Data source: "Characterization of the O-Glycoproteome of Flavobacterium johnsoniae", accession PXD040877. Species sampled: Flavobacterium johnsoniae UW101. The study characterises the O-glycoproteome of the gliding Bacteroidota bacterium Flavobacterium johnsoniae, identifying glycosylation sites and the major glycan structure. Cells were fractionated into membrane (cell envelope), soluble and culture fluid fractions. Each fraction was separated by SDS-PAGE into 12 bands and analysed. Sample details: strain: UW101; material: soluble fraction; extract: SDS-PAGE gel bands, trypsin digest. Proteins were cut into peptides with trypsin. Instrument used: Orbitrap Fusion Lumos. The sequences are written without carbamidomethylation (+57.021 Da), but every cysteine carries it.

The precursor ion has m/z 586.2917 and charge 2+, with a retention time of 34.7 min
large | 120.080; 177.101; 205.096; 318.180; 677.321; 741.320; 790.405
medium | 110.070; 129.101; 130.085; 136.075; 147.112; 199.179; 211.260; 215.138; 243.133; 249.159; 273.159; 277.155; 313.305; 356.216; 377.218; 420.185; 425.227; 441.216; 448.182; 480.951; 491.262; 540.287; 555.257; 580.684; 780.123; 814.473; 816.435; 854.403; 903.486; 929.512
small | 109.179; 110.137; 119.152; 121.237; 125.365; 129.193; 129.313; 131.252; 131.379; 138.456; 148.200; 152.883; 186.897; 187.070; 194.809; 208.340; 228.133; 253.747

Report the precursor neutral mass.
Taking the proton mass 1.00728 off the m/z and then multiplying by 2 gives 1170.569 Da.

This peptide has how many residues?
10 amino acid residues.

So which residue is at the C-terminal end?
Lysine (K).

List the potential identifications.
GFLIGENFM(ox)K
Reliability: 99%

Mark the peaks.
mz,ion
147.112,y1
441.216,y3
555.257,y4
741.320,y6
854.403,y7
205.096,b2
318.180,b3
129.101,y1-H2O
130.085,y1-NH3
377.218,y3-CH4SO
491.262,y4-CH4SO
677.321,y6-CH4SO
790.405,y7-CH4SO
903.486,y8-CH4SO
177.101,a2
187.070,internal-GE
448.182,internal-GENF
120.080,Imm-F

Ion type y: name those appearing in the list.
y1, y3, y4, y6 and y7.

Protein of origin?
Indole-3-glycerol phosphate synthase (trpC, A5FA71), residues 235 to 244.